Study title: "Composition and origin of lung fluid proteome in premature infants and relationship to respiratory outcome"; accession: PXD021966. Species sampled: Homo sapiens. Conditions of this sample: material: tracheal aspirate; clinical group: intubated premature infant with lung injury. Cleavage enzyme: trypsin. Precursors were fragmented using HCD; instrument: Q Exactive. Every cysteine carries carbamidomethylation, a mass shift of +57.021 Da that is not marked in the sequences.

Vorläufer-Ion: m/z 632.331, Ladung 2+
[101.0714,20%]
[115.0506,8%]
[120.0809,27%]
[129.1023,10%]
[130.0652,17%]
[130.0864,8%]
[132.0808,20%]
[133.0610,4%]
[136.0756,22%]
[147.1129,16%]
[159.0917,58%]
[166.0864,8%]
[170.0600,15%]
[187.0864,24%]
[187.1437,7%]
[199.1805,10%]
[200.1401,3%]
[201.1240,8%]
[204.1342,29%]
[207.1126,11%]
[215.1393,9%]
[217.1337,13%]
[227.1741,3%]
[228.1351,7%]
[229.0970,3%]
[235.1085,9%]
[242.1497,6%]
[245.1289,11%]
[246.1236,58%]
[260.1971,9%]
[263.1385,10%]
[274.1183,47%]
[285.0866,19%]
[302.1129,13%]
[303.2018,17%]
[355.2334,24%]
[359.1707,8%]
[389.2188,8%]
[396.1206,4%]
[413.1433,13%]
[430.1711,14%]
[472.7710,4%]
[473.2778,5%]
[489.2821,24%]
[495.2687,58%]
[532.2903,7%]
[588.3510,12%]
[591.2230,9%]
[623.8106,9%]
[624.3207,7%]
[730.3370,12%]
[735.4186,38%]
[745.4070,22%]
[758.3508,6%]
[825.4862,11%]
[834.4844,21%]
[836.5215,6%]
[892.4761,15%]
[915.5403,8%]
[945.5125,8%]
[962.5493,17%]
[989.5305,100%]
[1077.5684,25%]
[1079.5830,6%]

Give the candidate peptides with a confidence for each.
1) WDQVFVWVGK [firm]

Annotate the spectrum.
101.0714: Q immonium; 120.0809: F immonium; 129.1023: y1-H2O; 130.0864: y1-NH3; 147.1129: y1; 159.0917: W immonium; 204.1342: y2; 274.1183: a2; 302.1129: b2; 303.2018: y3; 413.1433: b3-NH3; 430.1711: b3; 489.2821: y4; 532.2903: int VFVW; 588.3510: y5; 623.8106: prec-NH3^2+; 735.4186: y6; 758.3508: b6-NH3; 834.4844: y7; 945.5125: y8-NH3; 962.5493: y8; 1077.5684: y9

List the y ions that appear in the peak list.
y1, y2, y3, y4, y5, y6, y7, y8 and y9.